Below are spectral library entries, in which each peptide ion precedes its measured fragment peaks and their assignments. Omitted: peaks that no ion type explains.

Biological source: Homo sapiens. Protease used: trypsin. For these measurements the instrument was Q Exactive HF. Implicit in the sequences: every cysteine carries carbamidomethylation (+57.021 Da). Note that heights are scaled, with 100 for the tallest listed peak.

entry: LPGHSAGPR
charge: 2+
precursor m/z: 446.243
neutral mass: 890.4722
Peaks
110.071 (80) (imm(H))
112.087 (7) (imm(R-NH3))
157.109 (9) (y1-H2O)
158.092 (6) (y1-NH3)
175.120 (16) (y1)
183.149 (11) (a2)
211.144 (5) (b2)
226.118 (3) (internal AGP)
255.145 (3) (y2-NH3)
292.140 (7) (internal PGH)
303.659 (11) (y6-H2O++)
311.185 (11) (y3-H2O)
312.664 (41) (y6++)
329.195 (5) (y3)
332.169 (6) (y7-H2O++)
341.175 (18) (y7++)
380.696 (18) (y8-H2O++)
389.701 (100) (y8++)
400.230 (13) (y4)
437.235 (4) (p-H2O++)
487.262 (40) (y5)
624.321 (15) (y6)
663.332 (4) (y7-H2O)
681.343 (53) (y7)
778.393 (25) (y8)
Est. probability: 99%